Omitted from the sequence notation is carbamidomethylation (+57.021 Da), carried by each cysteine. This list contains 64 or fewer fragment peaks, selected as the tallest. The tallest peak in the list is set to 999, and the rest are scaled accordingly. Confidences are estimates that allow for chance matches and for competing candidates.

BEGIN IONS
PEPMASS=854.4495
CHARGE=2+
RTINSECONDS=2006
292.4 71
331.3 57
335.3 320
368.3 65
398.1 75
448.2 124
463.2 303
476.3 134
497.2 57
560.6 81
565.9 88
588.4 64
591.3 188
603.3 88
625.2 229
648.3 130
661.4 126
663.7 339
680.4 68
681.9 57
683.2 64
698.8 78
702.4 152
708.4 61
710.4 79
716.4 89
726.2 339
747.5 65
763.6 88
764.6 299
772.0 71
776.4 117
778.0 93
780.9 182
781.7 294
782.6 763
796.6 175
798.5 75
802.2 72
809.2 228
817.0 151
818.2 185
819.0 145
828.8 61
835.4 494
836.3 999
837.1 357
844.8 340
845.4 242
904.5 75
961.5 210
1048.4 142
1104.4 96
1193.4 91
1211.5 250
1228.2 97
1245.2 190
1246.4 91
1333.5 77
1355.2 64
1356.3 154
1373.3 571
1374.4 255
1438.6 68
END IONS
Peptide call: VAVVQYSGQGQQQPGR[+6.0201] (0.99)
Elemental formula: C66[13C]6H116N24O24; Precursor mass error: +2.9 ppm; Matched intensity: 27%; From protein: Collagen alpha-1(VI) chain (Col6a1, Q04857); Residues the ladder does not order: V1-V3, V4-Q5, G8-Q9, G10-Q11, P14-R16
Peak identities:
335.3: y3
463.2: y4
591.3: y5
776.4: y7
961.5: y9
1048.4: y10
1211.5: y11
1438.6: y13
497.2: b5
747.5: b7
1373.3: b13
702.4: y6-NH3
661.4: y12-H2O 2+
845.4: precursor-H2O 2+
1374.4: b13 iso1

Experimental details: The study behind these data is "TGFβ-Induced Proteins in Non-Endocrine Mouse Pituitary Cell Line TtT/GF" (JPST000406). The sample under study is from Mus musculus. Sample conditions: strain: TtT/GF; material: cultured cells; silac mix: vehicle (light) and SB431542 TGFβ receptor I inhibitor (heavy); fraction: fraction 22. The peptides come from proteins digested with trypsin. The instrument was LTQ Orbitrap. Fragment masses are of low resolution, good to about 0.5 m/z.